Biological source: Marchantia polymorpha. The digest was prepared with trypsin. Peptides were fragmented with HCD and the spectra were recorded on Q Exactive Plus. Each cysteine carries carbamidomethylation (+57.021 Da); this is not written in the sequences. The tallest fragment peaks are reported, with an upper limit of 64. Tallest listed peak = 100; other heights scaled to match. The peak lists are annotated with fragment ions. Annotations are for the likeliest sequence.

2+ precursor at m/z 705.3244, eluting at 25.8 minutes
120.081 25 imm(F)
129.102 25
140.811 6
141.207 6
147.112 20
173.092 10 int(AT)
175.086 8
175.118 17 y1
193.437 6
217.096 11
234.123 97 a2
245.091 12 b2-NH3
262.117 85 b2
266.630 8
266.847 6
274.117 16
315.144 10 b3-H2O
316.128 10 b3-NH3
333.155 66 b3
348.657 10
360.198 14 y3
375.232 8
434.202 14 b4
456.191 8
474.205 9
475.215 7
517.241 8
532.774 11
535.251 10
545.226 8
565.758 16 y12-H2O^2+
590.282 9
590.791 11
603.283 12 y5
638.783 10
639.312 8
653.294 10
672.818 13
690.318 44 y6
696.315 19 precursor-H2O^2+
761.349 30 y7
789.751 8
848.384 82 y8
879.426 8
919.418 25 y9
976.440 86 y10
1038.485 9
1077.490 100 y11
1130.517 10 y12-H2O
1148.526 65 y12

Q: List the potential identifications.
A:
1) NFATGASASNEGQR: 99%

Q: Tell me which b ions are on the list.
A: b2, b3 and b4.

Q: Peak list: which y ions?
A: y1, y3, y5, y6, y7, y8, y9, y10, y11 and y12.

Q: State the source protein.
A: CUE domain-containing protein (AXG93_1420s1070, A0A176VWQ8), residues 911 to 924.

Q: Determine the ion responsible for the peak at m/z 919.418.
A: m/z 919.418 = y9; the last 9 residues (ASASNEGQR), charge 1+.